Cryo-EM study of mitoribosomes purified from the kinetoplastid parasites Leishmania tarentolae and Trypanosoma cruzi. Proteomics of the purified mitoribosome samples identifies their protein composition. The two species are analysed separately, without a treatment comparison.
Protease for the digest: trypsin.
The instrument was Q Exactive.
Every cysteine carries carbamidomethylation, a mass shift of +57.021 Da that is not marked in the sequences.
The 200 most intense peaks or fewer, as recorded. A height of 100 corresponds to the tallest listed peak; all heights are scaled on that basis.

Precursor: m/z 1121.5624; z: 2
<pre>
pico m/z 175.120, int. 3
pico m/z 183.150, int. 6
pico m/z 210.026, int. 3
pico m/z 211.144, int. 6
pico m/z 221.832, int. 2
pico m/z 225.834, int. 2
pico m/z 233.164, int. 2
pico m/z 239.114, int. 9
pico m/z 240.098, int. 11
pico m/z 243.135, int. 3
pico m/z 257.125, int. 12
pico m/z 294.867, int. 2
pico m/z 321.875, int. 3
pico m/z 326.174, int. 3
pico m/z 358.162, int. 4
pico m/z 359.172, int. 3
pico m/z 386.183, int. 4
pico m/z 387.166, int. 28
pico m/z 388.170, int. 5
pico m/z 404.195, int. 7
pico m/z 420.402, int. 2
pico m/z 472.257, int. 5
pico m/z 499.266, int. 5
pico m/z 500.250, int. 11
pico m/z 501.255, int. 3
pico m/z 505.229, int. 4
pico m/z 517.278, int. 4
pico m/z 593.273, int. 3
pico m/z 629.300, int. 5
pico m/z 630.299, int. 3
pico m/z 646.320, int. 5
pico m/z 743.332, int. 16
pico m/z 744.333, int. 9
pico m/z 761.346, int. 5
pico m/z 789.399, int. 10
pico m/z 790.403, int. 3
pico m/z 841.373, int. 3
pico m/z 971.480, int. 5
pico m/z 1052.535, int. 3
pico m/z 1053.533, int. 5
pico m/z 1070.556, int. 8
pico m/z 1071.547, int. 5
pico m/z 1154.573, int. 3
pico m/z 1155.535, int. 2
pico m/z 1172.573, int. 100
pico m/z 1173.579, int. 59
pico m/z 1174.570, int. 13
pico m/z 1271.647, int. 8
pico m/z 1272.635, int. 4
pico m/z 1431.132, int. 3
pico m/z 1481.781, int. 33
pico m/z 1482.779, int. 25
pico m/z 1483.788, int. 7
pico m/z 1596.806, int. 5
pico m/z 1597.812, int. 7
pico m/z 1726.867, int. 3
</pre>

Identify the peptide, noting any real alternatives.
QQFLEDPLVPGTQPVSEAMR [0.99]

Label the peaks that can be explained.
175.120 y1+ | 593.273 y5+ | 789.399 y7+ | 1172.573 y11+ | 1271.647 y12+ | 1481.781 y14+ | 1596.806 y15+ | 257.125 b2+ | 404.195 b3+ | 517.278 b4+ | 646.320 b5+ | 761.346 b6+ | 971.480 b8+ | 1070.556 b9+ | 1154.573 y11-H2O+ | 239.114 b2-H2O+ | 240.098 b2-NH3+ | 386.183 b3-H2O+ | 387.166 b3-NH3+ | 499.266 b4-H2O+ | 500.250 b4-NH3+ | 629.300 b5-NH3+ | 743.332 b6-H2O+ | 841.373 b7-NH3+ | 1052.535 b9-H2O+ | 1053.533 b9-NH3+ | 183.150 internal PL-CO | 211.144 internal PL | 243.135 internal LE | 326.174 internal DPL | 358.162 internal LED | 505.229 internal FLED | 388.170 b3-NH3+ iso1 | 501.255 b4-NH3+ iso1 | 630.299 b5-NH3+ iso1 | 744.333 b6-H2O+ iso1 | 790.403 y7+ iso1 | 1173.579 y11+ iso1 | 1482.779 y14+ iso1 | 1483.788 y14+ iso2 | 1597.812 y15+ iso1

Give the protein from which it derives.
DUF4460 domain-containing protein (LtaPh_2619800, A0A640KJ79, Leishmania tarentolae), residues 585 to 604.